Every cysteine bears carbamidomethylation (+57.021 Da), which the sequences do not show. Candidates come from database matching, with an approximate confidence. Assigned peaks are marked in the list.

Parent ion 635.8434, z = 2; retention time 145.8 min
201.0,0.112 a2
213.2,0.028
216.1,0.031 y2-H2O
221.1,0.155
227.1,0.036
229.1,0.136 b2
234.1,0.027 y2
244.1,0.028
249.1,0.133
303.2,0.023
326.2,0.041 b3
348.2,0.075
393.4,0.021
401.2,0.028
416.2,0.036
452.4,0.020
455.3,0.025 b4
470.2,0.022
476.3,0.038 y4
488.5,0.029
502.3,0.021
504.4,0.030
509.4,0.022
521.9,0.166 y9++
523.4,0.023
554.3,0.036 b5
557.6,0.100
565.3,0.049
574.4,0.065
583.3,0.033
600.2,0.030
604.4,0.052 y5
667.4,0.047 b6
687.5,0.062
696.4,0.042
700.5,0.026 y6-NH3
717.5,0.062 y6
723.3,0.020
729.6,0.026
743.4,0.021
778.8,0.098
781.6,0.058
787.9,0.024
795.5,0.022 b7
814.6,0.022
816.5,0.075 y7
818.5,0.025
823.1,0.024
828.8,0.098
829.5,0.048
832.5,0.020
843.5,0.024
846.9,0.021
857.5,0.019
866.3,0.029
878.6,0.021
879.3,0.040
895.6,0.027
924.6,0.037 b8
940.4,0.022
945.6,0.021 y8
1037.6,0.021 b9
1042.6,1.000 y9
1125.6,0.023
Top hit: PMPEVLQELSK
Reliability: 99%
Monoisotopic mass: 1269.6639 Da
Mass error: +6.6 ppm
Explained intensity: 52%
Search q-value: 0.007
Protein: fumarate hydratase (CGC20_11625, A0A3S7WY69)
Location: 377-387
Measured neutral mass: 1269.672 Da
Residues the ladder does not order: P1-M2, S10-K11

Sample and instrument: This sample is of Leishmania donovani origin. Peptides were produced with trypsin as the protease. For these measurements the instrument was LTQ Orbitrap Velos. Fragment masses are of low resolution, good to about 0.5 m/z.